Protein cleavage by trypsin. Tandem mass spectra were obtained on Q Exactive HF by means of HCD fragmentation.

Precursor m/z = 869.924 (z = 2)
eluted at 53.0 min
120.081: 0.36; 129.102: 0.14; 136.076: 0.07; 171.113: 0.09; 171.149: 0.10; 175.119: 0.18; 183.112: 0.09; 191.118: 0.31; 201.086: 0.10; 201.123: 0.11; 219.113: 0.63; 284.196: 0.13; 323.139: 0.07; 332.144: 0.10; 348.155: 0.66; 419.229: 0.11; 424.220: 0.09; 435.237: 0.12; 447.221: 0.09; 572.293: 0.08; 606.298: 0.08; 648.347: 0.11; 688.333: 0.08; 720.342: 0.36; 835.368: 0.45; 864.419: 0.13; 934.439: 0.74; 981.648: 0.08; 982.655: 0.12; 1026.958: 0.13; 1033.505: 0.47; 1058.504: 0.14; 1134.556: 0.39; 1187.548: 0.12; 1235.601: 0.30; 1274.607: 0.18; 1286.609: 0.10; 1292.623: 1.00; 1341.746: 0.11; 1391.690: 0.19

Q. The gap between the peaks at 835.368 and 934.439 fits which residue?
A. Measured gap 99.071 versus residue mass 99.068: a match to valine (V).

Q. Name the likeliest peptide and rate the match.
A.
- FAEVGTTVVDNSSAWR: 0.99

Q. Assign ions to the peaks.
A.
1292.623  y_12
934.439  y_8
348.155  b_3
219.113  b_2
1033.505  y_9
835.368  y_7
1134.556  y_10
120.081  immonium F
720.342  y_6
191.118  a_2
1235.601  y_11
1391.690  y_13
1274.607  y_12-H2O
175.119  y_1
419.229  a_4
201.123  int TV
201.086  int AE
447.221  b_4
183.112  int TV-H2O
688.333  b_7-H2O
606.298  y_5

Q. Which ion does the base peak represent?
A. Assignment for m/z 1292.623: y_12, i.e. the last 12 residues (GTTVVDNSSAWR), charge 1+.

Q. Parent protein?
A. Aspartate-semialdehyde dehydrogenase (asd, A0A1H4KQI1, Maribacter dokdonensis), residues 82 to 97.

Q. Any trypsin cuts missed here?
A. No site was missed.

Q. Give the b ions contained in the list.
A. b2, b3 and b4.